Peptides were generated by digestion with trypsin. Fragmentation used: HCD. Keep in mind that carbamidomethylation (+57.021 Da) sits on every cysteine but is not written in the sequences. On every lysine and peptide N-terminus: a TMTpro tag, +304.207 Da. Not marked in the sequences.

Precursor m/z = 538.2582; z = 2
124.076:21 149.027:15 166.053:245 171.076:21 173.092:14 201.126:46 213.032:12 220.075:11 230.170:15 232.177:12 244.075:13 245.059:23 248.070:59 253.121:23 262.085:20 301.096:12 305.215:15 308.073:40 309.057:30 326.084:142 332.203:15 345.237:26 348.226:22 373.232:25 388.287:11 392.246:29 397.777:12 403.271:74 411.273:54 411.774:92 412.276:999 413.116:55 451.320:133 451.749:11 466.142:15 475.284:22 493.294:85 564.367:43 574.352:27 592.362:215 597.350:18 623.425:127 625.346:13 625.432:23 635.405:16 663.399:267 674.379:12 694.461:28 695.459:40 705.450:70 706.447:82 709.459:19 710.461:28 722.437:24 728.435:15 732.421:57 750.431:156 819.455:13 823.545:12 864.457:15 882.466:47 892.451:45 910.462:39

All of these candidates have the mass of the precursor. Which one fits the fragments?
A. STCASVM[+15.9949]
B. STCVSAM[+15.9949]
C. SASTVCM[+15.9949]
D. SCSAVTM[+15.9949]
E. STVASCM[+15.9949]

Answer: E (STVASCM[+15.9949]).

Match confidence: confident
Interpreted peaks: 166.05 y1; 262.09 y2-64; 305.22 tag ion; 308.07 y2-18; 326.08 y2; 392.25 b1; 413.12 y3; 466.14 y4-18; 475.28 b2-18; 493.29 b2; 564.37 a3; 574.35 b3-18; 592.36 b3; 635.41 a4; 663.40 b4; 722.44 a5; 732.42 b5-18; 750.43 b5; 882.47 a6; 892.45 b6-18; 910.46 b6